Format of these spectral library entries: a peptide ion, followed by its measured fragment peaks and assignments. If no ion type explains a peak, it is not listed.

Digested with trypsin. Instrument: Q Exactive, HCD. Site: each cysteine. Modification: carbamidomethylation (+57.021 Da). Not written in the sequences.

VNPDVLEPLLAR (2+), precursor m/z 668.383
569.374   999 (y5)
561.826   985 (y10²⁺)
811.499   865 (y7)
1122.645   691 (y10)
698.416   608 (y6)
312.154   567 (internal-PDV)
213.086   525 (internal-PD)
214.118   396 (b2)
910.569   367 (y8)
1025.592   242 (y9)
554.279   229 (internal-PDVLE)
425.238   154 (internal-PDVL)
197.091   152 (b2-NH3)
175.118   136 (y1)
409.169   105 (b4-NH3)
157.133   104 (internal-LA-CO)
426.195   96 (b4)
185.091   86 (internal-PD-CO)
186.122   83 (a2)
397.244   77 (y7-H2O²⁺)
508.234   63 (b5-NH3)
213.158   57 (internal-VL)
185.164   55 (internal-VL-CO)
185.127   50 (internal-LA)
246.155   50 (y2)
525.259   48 (b5)
552.821   46 (y10-H2O²⁺)
243.133   44 (internal-LE)
618.849   37 (y11²⁺)
680.410   37 (y6-H2O)
212.102   35 (internal-NP)
342.202   32 (internal-VLE)
359.238   31 (y3)
Conf.: confident

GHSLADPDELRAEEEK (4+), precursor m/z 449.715
608.294   999 (y10²⁺)
405.865   691 (y10³⁺)
559.768   585 (y9²⁺)
129.102   502 (y1-H2O)
147.112   436 (y1)
466.239   345 (b5)
502.253   309 (y8²⁺)
195.087   299 (b2)
130.086   267 (y1-NH3)
581.265   261 (b6)
282.118   210 (b3)
276.154   192 (y2)
395.203   176 (b4)
258.144   164 (y2-H2O)
377.193   151 (b4-H2O)
264.108   131 (b3-H2O)
437.735   118 (y7²⁺)
Conf.: confident

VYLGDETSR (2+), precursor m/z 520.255
235.143   999 (a2)
777.370   920 (y7)
136.075   740 (Imm-Y)
86.097   716 (Imm-L/I)
664.286   711 (y6)
72.081   570 (Imm-V)
263.138   556 (b2)
175.118   214 (y1)
492.240   177 (y4)
74.061   157 (Imm-T)
607.264   115 (y5)
940.430   100 (y8)
84.045   96 (Imm-E-H2O)
143.117   72 (internal-LG-CO)
171.112   68 (internal-LG)
Conf.: confident

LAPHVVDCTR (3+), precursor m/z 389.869
86.097   999 (Imm-L/I)
443.711   415 (y7²⁺)
235.118   362 (internal-PH)
157.133   327 (a2)
749.355   277 (y6)
650.289   261 (y5)
492.236   212 (y8²⁺)
175.118   166 (y1)
110.071   130 (Imm-H)
185.128   128 (b2)
436.197   74 (y3)
551.217   69 (y4)
237.134   69 (internal-HV)
209.139   69 (internal-HV-CO)
886.404   60 (y7)
334.186   59 (internal-PHV)
207.123   46 (internal-PH-CO)
527.761   44 (y9²⁺)
88.039   44 (Imm-D)
Conf.: confident

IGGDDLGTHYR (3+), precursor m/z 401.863
86.097   999 (Imm-L/I)
633.307   396 (y5)
545.747   212 (y10²⁺)
345.103   141 (internal-GGDD)
175.118   137 (y1)
746.389   88 (y6)
171.112   81 (b2)
143.117   80 (a2)
338.181   75 (y2)
230.076   73 (internal-GGD)
373.699   68 (y6²⁺)
430.192   67 (a5)
475.240   67 (y3)
536.742   63 (y10-H2O²⁺)
517.236   60 (y9²⁺)
201.122   57 (internal-DL-CO)
431.211   56 (y7²⁺)
288.081   47 (internal-GDD)
317.156   41 (y5²⁺)
861.419   39 (y7)
115.050   37 (internal-GG)
158.092   35 (y1-NH3)
488.724   33 (y8²⁺)
364.695   32 (y6-H2O²⁺)
87.056   30 (internal-GG-CO)
229.117   30 (internal-DL)
615.297   26 (y5-H2O)
458.189   24 (b5)
110.071   24 (Imm-H)
231.060   24 (internal-DD)
88.040   24 (Imm-D)
Conf.: confident

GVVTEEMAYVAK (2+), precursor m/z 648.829
129.102   999 (a2)
1041.487   927 (y9)
157.097   690 (b2)
940.441   538 (y8)
811.398   500 (y7)
201.123   458 (y2-NH3)
147.112   369 (y1)
256.165   324 (b3)
218.149   275 (y2)
682.357   261 (y6)
136.075   259 (Imm-Y)
317.217   239 (y3)
551.316   234 (y5)
480.279   223 (y4)
1140.556   222 (y10)
231.096   173 (internal-TE)
357.212   157 (b4)
143.118   151 (internal-VA-CO)
130.086   151 (y1-NH3)
102.055   130 (Imm-E)
203.102   112 (internal-TE-CO)
171.112   102 (internal-VA)
561.777   102 (y10-H2O²⁺)
213.086   101 (internal-TE-H2O)
235.106   99 (internal-AY)
468.246   91 (b5-H2O)
339.203   86 (b4-H2O)
Conf.: confident